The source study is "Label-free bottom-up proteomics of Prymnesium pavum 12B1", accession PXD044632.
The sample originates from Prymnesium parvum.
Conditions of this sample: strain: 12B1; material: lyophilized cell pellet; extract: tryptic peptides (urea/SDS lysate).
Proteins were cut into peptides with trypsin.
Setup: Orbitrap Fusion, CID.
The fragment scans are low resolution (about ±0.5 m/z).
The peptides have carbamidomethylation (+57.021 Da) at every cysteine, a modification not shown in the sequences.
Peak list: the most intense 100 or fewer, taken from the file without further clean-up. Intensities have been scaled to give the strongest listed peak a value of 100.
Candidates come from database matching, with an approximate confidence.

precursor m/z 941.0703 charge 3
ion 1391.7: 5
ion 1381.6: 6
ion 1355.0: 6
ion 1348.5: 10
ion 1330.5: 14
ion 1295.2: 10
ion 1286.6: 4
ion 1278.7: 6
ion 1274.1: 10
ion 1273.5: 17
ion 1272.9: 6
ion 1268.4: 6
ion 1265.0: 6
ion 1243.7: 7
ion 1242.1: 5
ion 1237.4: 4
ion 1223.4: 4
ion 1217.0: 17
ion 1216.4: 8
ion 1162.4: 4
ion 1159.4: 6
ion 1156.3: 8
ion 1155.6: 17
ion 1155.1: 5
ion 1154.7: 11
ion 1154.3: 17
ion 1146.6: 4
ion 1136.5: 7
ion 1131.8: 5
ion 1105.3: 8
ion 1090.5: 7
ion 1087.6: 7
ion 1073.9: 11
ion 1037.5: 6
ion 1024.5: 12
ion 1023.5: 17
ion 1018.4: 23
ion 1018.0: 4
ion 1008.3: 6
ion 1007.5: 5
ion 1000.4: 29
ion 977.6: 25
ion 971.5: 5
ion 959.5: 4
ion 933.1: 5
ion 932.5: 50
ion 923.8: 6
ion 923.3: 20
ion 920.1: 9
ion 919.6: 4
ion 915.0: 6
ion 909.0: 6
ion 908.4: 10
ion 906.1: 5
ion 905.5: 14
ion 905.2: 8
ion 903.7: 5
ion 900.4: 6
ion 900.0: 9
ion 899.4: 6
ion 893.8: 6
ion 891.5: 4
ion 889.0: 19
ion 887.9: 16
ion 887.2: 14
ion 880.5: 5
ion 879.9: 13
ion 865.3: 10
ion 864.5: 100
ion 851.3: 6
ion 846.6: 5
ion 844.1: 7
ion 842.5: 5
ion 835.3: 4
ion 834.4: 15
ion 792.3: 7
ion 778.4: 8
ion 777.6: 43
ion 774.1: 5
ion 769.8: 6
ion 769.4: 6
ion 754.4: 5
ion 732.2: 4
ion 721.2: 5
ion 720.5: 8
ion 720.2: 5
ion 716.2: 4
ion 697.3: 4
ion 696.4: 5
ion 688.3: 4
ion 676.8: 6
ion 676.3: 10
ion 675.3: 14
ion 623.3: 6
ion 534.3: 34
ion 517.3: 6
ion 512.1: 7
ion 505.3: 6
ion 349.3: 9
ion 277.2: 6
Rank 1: IYIDM[+15.9949]NNRPEEYLMSNM[+15.9949]YYDSK
Probability: 0.90
Other contenders: IYIDM[+15.9949]NNRPEEYLM[+15.9949]SNMYYDSK (0.10)
PTMs: oxidation on M5 and oxidation on M17 | Elemental formula: C122H181N29O42S3 | Theoretical neutral mass: 2820.2081 Da | Precursor error: -6.7 ppm | Share of listed intensity explained: 27% | From protein: Clathrin heavy chain (AB1Y20_005212, A0AB34J4Q6) | Organism: Prymnesium parvum | Precursor neutral mass: 2820.189 Da | Residues the ladder does not order: I1-Y2, I3-D4, M5-N7, R8-E11, S15-N16, D20-K22
Fragment assignments, assuming the first: y3+ at 349.3, y5+ at 675.3, y8+ at 1023.5, y9+ at 1154.3, y15++ at 971.5, y20++ at 1273.5, b2+ at 277.2, b4+ at 505.3, b7+ at 880.5, b11+ at 1391.7, b11++ at 696.4, b12++ at 777.6, b13++ at 834.4, b14++ at 900.0, b16++ at 1000.4, b17++ at 1073.9, b18++ at 1155.6, y9-H2O+ at 1136.5, b8-H2O+ at 1018.4, y8+ isotope at 1024.5